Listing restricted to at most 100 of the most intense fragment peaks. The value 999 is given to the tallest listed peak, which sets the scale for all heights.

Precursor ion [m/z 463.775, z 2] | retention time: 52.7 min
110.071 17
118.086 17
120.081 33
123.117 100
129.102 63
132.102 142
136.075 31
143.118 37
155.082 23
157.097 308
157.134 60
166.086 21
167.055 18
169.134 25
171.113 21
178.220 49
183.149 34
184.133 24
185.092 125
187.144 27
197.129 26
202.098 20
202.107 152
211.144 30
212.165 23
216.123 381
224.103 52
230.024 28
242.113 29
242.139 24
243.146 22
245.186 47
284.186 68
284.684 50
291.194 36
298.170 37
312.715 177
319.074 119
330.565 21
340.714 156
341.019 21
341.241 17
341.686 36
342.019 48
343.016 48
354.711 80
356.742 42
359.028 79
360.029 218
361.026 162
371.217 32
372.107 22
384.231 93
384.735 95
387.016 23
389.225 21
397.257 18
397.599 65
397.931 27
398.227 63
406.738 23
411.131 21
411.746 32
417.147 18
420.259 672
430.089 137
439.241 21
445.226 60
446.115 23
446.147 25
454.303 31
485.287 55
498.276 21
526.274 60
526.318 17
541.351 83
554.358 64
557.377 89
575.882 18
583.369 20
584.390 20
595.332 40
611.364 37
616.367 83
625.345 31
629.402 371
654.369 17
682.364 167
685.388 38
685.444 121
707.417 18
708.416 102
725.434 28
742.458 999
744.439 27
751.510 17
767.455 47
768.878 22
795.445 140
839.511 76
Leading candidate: SPGQRVGLL
Confidence: very high
Mods: none; Molecular formula: C40H71N13O12; Intensity explained: 43%; Cleavages seen: 8 of 8; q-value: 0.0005; Precursor neutral mass: 925.535 Da; Order not shown by the fragments: none
Peaks accounted for:
742.46: y(7)
420.26: y(8) 2+
157.10: a(2)
682.36: b(7)
132.10: y(1)
795.45: b(8)
185.09: b(2)
557.38: y(5)
839.51: y(8)
398.23: b(8) 2+
526.27: b(5)
224.10: b(3)-H2O
767.46: a(8)
245.19: y(2)
595.33: int PGQRVG
143.12: int GL-CO
341.69: b(7) 2+
411.75: y(8)-NH3 2+
625.35: b(6)
242.11: b(3)
725.43: y(7)-NH3
155.08: int PG
498.28: a(5)
171.11: int GL
389.23: b(8)-H2O 2+
439.24: int PGQR
654.37: a(7)

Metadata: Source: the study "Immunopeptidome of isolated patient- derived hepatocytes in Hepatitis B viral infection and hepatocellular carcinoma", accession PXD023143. Source organism: Homo sapiens. Was there a digestion step? No, the peptides were measured without protease treatment. Run on Orbitrap Fusion Lumos, fragmented with HCD.